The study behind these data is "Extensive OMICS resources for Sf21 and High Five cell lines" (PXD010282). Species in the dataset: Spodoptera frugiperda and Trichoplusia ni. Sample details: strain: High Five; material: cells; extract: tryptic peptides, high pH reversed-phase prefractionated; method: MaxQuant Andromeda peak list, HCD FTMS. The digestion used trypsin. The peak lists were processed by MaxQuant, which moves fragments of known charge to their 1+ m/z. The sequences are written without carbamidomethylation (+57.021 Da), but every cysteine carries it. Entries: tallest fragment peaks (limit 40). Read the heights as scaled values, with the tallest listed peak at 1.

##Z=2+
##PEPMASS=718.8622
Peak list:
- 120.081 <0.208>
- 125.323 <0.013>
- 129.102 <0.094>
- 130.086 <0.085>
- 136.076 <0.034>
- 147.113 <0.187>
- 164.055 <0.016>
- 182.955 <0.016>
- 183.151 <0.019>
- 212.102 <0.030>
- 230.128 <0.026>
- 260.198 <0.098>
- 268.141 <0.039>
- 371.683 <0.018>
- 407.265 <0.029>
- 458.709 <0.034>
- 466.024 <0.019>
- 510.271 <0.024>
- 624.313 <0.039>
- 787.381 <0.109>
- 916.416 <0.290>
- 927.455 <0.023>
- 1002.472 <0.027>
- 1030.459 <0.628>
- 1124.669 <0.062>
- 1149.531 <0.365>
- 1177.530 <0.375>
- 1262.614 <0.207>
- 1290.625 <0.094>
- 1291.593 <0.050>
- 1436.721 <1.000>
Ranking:
* [Gln->pyro-Glu]-QRIENYENFLK: 99%
Calculated mass: 1435.7096 Da; Mass error: +0.2 ppm; Share of listed intensity explained: 94%; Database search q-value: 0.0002
Interpreted peaks: 1436.721 precursor | 1030.459 b8 | 1177.530 b9 | 1149.531 a9 | 916.416 b7 | 120.081 imm(F) | 1262.614 a10 | 147.113 y1 | 787.381 b6 | 260.198 y2 | 129.102 y1-H2O | 1290.625 b10 | 130.086 y1-NH3 | 624.313 b5 | 268.141 b2 | 458.709 b7 2+ | 136.076 imm(Y) | 407.265 y3 | 1002.472 a8 | 510.271 b4 | 927.455 y7